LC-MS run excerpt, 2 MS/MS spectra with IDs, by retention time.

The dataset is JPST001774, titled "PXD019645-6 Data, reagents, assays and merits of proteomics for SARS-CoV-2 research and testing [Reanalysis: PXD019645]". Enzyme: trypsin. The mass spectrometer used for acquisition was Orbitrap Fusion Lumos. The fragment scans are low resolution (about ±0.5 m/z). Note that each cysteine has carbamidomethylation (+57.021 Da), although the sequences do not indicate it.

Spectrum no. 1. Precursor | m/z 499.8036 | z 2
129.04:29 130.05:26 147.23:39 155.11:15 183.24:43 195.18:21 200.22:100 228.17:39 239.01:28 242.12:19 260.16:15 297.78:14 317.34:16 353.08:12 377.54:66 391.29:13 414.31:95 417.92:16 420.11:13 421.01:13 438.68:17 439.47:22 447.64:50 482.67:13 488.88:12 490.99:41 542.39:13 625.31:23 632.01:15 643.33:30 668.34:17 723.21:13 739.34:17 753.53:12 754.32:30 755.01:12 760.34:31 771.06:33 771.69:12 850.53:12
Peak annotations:
mz,ion
147.23,y1 +K
260.16,y2 +I
317.34,y3 +G
414.31,y4 +P
542.39,y5 +K
643.33,y6 +T
771.69,y7 +Q
228.17,b2 +NL
739.34,b7
129.04,y1-H2O
242.12,y2-H2O
753.53,y7-H2O
200.22,a2
490.99,prec-H2O++
First choice: NLQTKPGIK
Assignment confidence: high, 99%
Next best: none found

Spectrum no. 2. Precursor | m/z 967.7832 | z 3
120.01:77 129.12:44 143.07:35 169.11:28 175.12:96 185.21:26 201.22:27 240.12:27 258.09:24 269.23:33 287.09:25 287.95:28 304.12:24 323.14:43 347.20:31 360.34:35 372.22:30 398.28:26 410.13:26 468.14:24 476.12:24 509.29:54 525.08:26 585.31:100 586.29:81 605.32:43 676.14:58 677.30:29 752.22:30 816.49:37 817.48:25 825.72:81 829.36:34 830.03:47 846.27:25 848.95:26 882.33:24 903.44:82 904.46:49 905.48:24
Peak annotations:
mz,ion
175.12,y1 +R
304.12,y2 +E
476.12,y4 +TA
605.32,y5 +E
676.14,y6 +A
846.27,y8 +GL
903.44,y9 +G
258.09,b2 +EK
585.31,b11++
752.22,b14++ +ADF
287.09,y2-NH3
240.12,b2-H2O
509.29,b5-H2O
120.01,Imm-F
677.30,y6 isotope
904.46,y9 isotope
First choice: EKTPAPAEGQCADFVSFYGGLAETAER
Assignment confidence: fairly high, 90%
Next best: none found